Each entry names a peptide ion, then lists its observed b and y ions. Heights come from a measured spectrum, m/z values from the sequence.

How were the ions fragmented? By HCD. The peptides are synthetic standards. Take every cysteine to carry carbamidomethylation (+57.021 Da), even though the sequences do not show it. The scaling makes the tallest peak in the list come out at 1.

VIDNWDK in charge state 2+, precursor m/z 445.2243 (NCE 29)
(147.1128;0.06) (y1),
(213.1598;0.11) (b2),
(262.1397;0.17) (y2),
(328.1867;0.01) (b3),
(395.6901;0.01) (y6^2+),
(448.2191;0.15) (y3),
(562.2620;0.20) (y4),
(677.2889;1.00) (y5),
(790.3730;0.42) (y6)

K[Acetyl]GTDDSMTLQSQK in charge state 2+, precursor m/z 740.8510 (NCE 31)
(147.1128;0.26) (y1),
(228.1343;1.00) (b2),
(275.1714;0.16) (y2),
(329.1819;0.63) (b3),
(362.2034;0.97) (y3),
(444.2089;0.27) (b4),
(490.2620;0.57) (y4),
(559.2358;0.23) (b5),
(603.3461;0.57) (y5),
(646.2679;0.04) (b6),
(704.3937;0.69) (y6),
(835.4342;0.40) (y7),
(878.3560;0.10) (b8),
(922.4662;0.76) (y8),
(991.4401;0.08) (b9),
(1037.4932;0.65) (y9),
(1119.4987;0.05) (b10),
(1152.5201;0.74) (y10),
(1253.5677;0.70) (y11),
(1310.5892;0.84) (y12)

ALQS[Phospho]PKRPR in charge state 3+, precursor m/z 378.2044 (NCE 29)
(175.1190;0.12) (y1),
(185.1284;0.31) (b2),
(272.1717;0.46) (y2),
(278.6875;0.04) (y4^2+),
(327.2139;1.00) (y5^2+),
(410.7131;0.06) (y6^2+),
(428.2728;0.08) (y3),
(474.7424;0.06) (y7^2+),
(531.2844;0.12) (y8^2+),
(556.3678;0.04) (y4),
(653.4205;0.22) (y5)

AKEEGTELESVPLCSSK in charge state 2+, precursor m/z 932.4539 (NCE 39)
(147.1128;0.08) (y1),
(200.1394;0.17) (b2),
(234.1448;0.13) (y2),
(321.1768;0.16) (y3),
(329.1819;0.14) (b3),
(481.2075;0.44) (y4),
(594.2916;0.10) (y5),
(616.2937;0.02) (b6),
(691.3444;1.00) (y6),
(692.3538;0.12) (b13^2+),
(745.3363;0.03) (b7),
(790.4128;0.05) (y7),
(858.4203;0.02) (b8),
(877.4448;0.05) (y8),
(987.4630;0.01) (b9),
(1006.4874;0.03) (y9),
(1074.4950;0.02) (b10),
(1119.5714;0.03) (y10),
(1173.5634;0.02) (b11)